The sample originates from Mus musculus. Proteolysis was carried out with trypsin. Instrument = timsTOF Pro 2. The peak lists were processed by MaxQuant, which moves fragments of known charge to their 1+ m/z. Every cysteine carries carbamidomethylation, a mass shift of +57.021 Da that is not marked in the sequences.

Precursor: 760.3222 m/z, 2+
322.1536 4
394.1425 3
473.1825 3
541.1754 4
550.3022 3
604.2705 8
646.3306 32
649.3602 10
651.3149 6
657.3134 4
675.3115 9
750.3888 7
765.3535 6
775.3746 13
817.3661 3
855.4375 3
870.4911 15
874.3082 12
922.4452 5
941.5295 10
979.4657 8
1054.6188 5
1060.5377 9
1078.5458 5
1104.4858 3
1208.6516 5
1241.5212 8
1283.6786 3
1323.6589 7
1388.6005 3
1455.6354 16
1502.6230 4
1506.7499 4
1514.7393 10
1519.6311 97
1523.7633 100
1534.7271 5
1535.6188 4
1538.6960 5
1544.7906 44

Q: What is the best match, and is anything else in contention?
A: MFDM(ox)GFEPQVM(ox)R
Certainty: high

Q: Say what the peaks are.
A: y2 (322.15); y5 (646.33); y6 (775.37); y7 (922.45); y8 (979.47); y10 (1241.52); y11 (1388.60); b3 (394.14); b4 (541.18); b7 (874.31); parent (1519.63)

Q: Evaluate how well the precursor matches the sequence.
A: Theoretical m/z = 760.3225, thus error = -0.5 ppm.

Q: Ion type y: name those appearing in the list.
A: y2, y5, y6, y7, y8, y10 and y11.